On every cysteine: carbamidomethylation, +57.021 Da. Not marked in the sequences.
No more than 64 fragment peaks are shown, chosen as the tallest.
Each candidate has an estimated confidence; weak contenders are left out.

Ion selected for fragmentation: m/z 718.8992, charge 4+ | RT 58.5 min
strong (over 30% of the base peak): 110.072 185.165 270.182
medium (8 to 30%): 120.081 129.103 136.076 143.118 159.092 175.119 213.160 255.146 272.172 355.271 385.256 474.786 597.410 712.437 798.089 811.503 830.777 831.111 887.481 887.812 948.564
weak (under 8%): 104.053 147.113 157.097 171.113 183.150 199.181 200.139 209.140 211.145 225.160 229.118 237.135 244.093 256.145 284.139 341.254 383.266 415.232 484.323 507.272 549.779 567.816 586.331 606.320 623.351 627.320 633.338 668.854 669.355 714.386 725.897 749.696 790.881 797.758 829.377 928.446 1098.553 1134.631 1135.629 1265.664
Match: LVGLVGGREQVSDLLAMGEHVDLVIPR, confident, 99%
PTMs: none; Formula: C126H214N36O38S; Precursor error: +1.3 ppm; Share of listed intensity explained: 79%; Bonds covered: 15 of 26; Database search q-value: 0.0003; Measured neutral mass: 2871.568 Da
Fragment annotation:
mz,ion
104.053,immonium M
110.072,immonium H
129.103,int VG-CO
143.118,int GL-CO
157.097,int VG
171.113,int GL
175.119,y1
183.150,int IP-CO
185.165,a2
209.140,int HV-CO
211.145,int IP
213.160,b2
229.118,int DL
237.135,int HV
255.146,y2-NH3
270.182,b3
272.172,y2
355.271,a4
383.266,b4
385.256,y3
474.786,y8++
484.323,y4
567.816,y10++
597.410,y5
633.338,y11++
668.854,y12++
669.355,y12++ 13C
712.437,y6
797.758,y22+++
798.089,y22+++ 13C
811.503,y7
830.777,y23+++
831.111,y23+++ 13C
887.481,y25+++
887.812,y25+++ 13C
948.564,y8
1134.631,y10
1135.629,y10 13C
1265.664,y11

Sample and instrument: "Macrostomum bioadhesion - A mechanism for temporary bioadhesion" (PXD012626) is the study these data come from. Material from Macrostomum lignano was analysed. Sample conditions: strain: DV1. Proteins were subjected to digestion with trypsin. Which instrument and fragmentation? Q Exactive and HCD.